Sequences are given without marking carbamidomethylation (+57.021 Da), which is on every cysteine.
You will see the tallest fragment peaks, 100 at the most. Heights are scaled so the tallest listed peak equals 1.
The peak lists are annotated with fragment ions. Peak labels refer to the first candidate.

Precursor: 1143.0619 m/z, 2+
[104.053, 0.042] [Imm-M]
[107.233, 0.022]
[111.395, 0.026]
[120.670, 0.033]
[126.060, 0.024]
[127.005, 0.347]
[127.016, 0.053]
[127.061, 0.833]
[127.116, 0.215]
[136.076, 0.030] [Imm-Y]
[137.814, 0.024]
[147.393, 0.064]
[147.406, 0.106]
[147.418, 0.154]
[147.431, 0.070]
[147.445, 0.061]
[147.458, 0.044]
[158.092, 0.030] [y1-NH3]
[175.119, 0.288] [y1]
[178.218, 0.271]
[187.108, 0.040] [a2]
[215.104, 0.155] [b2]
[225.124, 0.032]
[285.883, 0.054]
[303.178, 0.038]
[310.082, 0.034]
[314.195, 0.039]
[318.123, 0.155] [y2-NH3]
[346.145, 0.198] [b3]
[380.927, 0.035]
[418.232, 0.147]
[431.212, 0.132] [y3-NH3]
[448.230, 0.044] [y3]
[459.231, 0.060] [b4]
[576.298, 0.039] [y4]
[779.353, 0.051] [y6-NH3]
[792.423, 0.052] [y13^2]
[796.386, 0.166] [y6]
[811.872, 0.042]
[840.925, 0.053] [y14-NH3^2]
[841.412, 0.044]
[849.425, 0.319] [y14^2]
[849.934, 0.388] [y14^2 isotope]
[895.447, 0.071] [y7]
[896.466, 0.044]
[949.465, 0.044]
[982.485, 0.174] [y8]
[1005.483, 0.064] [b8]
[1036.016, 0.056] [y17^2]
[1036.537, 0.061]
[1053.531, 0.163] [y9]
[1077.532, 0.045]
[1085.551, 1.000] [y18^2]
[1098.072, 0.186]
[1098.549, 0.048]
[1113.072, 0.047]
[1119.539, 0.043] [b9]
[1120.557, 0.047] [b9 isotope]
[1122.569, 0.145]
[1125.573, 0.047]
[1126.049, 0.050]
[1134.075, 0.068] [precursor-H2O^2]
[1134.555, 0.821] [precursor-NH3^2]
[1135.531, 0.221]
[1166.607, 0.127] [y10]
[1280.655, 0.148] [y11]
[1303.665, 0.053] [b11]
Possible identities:
  DVMLENFRNLASVGYQLCR (prob. 99%)
Error: -0.0 ppm
Explained intensity: 58%
Observed mass: 2284.109 Da
Order taken from the database: F7-R8, G14-Y15, L17-C18

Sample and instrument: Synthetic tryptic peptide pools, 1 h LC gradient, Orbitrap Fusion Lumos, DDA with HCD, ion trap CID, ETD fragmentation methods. Sample conditions: run type: standard; material: synthetic tryptic peptide pool. Precursor fragmentation: HCD. Material: synthetic peptides.